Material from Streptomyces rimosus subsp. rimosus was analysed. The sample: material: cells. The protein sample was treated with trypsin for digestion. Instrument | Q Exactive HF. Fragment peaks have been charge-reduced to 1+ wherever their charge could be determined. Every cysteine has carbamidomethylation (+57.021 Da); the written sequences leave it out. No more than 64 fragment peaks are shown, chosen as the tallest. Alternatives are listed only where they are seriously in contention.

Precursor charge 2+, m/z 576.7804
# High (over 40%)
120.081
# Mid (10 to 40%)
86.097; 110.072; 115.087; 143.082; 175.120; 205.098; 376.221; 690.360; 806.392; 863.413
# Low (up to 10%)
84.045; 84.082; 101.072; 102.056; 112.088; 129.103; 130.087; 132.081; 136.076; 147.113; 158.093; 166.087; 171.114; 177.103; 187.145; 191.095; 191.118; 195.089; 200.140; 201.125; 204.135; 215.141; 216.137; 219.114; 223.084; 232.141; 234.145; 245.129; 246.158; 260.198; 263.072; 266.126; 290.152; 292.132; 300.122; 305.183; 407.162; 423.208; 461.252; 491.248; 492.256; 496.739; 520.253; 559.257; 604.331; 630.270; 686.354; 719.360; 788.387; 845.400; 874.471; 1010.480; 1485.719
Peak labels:
- y1 +K, 147.11
- y2 +S, 234.15
- y3 +A, 305.18
- y4 +A, 376.22
- y5 +D, 491.25
- y6 +L, 604.33
- y7 +D, 719.36
- y8 +S, 806.39
- y9 +G, 863.41
- y10 +F, 1010.48
- b2 +AA, 143.08
- b3 +F, 290.15
- y1-H2O, 129.10
- y1-NH3, 130.09
- y2-H2O, 216.14
- y8-H2O, 788.39
- y9-H2O, 845.40
- y9-H2O 2+, 423.21
- y10-H2O 2+, 496.74
- a2, 115.09
- FG-CO internal, 177.10
- AF-CO internal, 191.12
- FG internal, 205.10
- AF internal, 219.11
- FGS internal, 292.13
- K-NH3 immonium, 84.08
- L/I immonium, 86.10
- F immonium, 120.08
Peptide call: AAFGSDLDAASK
Confidence: very strong
Modified residues: none | Calculated monoisotopic mass: 1151.5459 Da | Precursor error: +0.3 ppm | Intensity explained: 71% | Bonds covered: 10 of 11 | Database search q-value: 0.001 | Species: Streptomyces rimosus | Precursor neutral mass: 1151.546 Da | Residues whose order the peaks leave open: none